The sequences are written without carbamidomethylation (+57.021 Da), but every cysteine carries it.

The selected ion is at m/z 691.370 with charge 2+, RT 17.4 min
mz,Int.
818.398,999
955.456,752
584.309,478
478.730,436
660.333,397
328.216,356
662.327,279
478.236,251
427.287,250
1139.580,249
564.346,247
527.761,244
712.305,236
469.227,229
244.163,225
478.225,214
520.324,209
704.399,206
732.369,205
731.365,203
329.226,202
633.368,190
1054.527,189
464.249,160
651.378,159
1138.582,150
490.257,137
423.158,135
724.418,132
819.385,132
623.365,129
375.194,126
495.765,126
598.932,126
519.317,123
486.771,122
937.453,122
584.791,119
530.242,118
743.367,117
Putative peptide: TLLVHSAPSTMPK
Confidence in the match: almost certain, 99%
Molecular formula: C61H104N16O18S | Monoisotopic mass: 1380.7435 Da | Share of listed intensity explained: 60%
Fragment assignments: y2 (244.163); y6 (660.333); y7 (731.365); y8 (818.398); y9 (955.456); y9++ (478.236); y10 (1054.527); y10++ (527.761); y11++ (584.309); b3 (328.216); b4 (427.287); b5 (564.346); b6 (651.378); b11 (1138.582); y9-H2O (937.453); y9-H2O++ (469.227); b6-H2O (633.368); b7-H2O (704.399)

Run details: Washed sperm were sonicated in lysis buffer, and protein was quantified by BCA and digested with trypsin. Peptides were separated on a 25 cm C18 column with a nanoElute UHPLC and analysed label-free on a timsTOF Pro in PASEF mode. The sample: organism: Macaca fascicularis; material: sperm. Digested with trypsin. The instrument used was timsTOF Pro.